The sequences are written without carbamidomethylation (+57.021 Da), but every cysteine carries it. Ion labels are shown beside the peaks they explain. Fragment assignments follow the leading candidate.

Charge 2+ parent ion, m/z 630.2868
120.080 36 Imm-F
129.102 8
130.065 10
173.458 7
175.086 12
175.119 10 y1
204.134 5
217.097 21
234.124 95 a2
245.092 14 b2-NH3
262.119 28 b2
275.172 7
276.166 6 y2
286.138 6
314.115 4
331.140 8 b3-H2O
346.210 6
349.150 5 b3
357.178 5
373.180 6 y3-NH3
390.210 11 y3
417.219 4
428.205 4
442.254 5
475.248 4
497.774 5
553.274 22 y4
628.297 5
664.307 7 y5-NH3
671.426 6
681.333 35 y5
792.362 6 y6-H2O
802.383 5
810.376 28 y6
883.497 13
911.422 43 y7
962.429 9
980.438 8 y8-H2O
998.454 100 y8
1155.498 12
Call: NFSTEQYNTR [0.99]
Modifications: none
Theoretical neutral mass: 1258.5578 Da
Precursor mass error: +1.0 ppm
Matched intensity: 74%
Bond coverage: 8 of 9
Neutral mass: 1258.559 Da
Order not shown by the fragments: N1-F2

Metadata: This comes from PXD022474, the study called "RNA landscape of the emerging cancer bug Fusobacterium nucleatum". The biological source of the sample is Fusobacterium nucleatum subsp. nucleatum ATCC 23726. Experimental condition: strain: ATCC 23726. Cleavage enzyme: trypsin. Instrument: Orbitrap Fusion; fragmentation: HCD.